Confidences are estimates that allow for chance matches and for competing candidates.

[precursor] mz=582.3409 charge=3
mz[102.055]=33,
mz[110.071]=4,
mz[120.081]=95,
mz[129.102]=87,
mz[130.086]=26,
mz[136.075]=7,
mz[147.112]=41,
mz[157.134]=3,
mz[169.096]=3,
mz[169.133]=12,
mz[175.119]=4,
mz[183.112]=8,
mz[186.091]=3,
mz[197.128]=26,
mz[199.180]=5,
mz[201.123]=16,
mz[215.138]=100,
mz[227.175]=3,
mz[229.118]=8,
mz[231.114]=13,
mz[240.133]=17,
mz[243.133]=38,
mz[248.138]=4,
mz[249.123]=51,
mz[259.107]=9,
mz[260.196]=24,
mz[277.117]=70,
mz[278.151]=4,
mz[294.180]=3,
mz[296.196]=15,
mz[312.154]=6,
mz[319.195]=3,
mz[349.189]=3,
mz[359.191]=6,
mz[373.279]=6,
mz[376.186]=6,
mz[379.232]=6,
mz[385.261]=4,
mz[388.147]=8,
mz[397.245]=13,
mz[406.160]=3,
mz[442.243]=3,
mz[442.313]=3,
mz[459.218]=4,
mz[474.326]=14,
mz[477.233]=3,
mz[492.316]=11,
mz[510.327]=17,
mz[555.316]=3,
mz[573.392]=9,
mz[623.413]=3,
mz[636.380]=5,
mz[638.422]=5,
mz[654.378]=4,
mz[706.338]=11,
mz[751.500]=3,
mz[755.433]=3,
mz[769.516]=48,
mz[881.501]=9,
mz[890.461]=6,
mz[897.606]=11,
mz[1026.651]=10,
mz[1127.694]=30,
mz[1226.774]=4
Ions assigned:
y1	147.112
y2	260.196
y3	373.279
y4	474.326
y5	573.392
y7	769.516
y7++	385.261
y8	897.606
y9	1026.651
y10	1127.694
y11	1226.774
b2	243.133
y1-H2O	129.102
y1-NH3	130.086
y7-H2O	751.500
a2	215.138
PV-CO internal	169.133
VT-H2O internal	183.112
PV internal	197.128
LI-CO internal	199.180
VT internal	201.123
LI internal	227.175
EV internal	229.118
EF-CO internal	249.123
EF-H2O internal	259.107
EF internal	277.117
PVV internal	296.196
TEK internal	359.191
FEV internal	376.186
EFE-H2O internal	388.147
PVVT internal	397.245
EFE internal	406.160
FEVT internal	477.233
PVVTL internal	510.327
PVVTLI internal	623.413
imm. E	102.055
imm. F	120.081
Call: LEFEVTEKPVVTLIK - 99%
Formula: C82H137N17O24
Calculated mass: 1744.0022 Da
Error: -0.8 ppm
Matched intensity: 86%
Cleavages seen: 11 of 14
Protein: Outer membrane protein assembly factor BamA (HMPREF9195_01345, A0AA87NRY2)
Residues the ladder does not order: L1-E2, F3-E4, P9-V10

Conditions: Sample conditions: material: cell pellet. The peptides result from digestion with trypsin. Spectra from Q Exactive.